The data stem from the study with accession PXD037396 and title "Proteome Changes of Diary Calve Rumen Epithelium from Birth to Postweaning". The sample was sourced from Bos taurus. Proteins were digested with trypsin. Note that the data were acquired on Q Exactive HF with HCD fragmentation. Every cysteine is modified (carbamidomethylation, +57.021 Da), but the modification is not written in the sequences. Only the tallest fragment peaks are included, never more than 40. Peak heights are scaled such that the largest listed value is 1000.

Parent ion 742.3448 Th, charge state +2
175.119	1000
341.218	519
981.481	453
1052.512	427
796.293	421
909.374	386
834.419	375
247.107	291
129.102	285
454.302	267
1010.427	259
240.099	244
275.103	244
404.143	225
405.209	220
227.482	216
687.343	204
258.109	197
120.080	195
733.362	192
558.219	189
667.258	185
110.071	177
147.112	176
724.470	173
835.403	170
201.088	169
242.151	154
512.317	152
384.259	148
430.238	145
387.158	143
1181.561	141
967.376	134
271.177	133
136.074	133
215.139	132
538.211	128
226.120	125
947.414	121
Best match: GSASEAFFEQGPTR [99%]
Mods: none | Molecular formula: C64H94N18O23 | Error: +0.8 ppm | Bond coverage: 7 of 13 | From protein: ferroxidase (CP, A0A3Q1NJB1) | Location: 401-414 | Protein's organism: Bos taurus | Neutral mass: 1482.675 Da | Residues the ladder does not order: G1-S4, E9-Q10, G11-T13
Labelled peaks:
175.119	1000 (y1)
341.218	519 (?)
981.481	453 (y8)
1052.512	427 (y9)
796.293	421 (?)
909.374	386 (?)
834.419	375 (y7)
247.107	291 (?)
129.102	285 (?)
454.302	267 (?)
1010.427	259 (?)
240.099	244 (?)
275.103	244 (?)
404.143	225 (?)
405.209	220 (?)
227.482	216 (?)
687.343	204 (y6)
258.109	197 (?)
120.080	195 (F immonium)
733.362	192 (?)
558.219	189 (?)
667.258	185 (?)
110.071	177 (?)
147.112	176 (?)
724.470	173 (?)
835.403	170 (?)
201.088	169 (?)
242.151	154 (?)
512.317	152 (?)
384.259	148 (?)
430.238	145 (y4)
387.158	143 (?)
1181.561	141 (y10)
967.376	134 (?)
271.177	133 (?)
136.074	133 (?)
215.139	132 (?)
538.211	128 (?)
226.120	125 (?)
947.414	121 (?)